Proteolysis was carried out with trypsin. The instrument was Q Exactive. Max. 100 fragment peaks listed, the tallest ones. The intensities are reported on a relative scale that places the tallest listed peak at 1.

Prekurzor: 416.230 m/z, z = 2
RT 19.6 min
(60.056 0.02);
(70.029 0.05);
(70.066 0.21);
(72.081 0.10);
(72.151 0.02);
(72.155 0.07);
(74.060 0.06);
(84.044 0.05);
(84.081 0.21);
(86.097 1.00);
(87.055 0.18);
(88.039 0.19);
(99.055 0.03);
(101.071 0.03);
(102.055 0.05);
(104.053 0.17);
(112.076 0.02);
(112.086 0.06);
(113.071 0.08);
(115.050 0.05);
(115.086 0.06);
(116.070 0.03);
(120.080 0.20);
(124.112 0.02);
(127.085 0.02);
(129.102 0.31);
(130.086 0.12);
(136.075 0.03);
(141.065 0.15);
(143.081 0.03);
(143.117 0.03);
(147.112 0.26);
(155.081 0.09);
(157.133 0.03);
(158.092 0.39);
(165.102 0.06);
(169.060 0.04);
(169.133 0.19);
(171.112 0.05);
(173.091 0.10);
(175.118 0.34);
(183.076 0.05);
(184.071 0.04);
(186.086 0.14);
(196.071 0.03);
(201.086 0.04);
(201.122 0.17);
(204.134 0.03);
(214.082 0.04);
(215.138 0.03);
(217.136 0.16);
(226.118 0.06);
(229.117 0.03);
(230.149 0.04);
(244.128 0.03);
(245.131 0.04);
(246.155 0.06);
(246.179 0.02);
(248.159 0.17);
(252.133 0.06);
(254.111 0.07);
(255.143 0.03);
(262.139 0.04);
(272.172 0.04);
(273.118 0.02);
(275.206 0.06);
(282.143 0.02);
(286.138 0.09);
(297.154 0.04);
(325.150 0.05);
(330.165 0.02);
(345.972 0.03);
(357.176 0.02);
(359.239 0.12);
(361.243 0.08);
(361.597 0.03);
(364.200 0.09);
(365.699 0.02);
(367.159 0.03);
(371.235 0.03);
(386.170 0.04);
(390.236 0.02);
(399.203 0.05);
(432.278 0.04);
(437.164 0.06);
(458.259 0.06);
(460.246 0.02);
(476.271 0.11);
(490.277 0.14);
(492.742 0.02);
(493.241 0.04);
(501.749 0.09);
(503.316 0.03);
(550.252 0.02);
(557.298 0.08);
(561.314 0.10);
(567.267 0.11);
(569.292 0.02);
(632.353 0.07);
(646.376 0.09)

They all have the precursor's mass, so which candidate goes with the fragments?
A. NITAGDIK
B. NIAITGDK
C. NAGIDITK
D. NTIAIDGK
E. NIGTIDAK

C
Matched b and y fragment ions: 1 for A, 2 for B, 6 for C, 2 for D and 1 for E.

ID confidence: confident, 99%
Ions assigned: y1 147.112; y2 248.159; y3 361.243; y4 476.271; y6 646.376; b2 186.086; y1-H2O 129.102; y1-NH3 130.086; y2-H2O 230.149; y4-H2O 458.259; b2-NH3 169.060; a1 87.055; a2 158.092; int. GID 286.138; int. DIT 330.165; int. AGID 357.176; imm T 74.060; imm K-NH3 84.081; imm L/I 86.097; imm D 88.039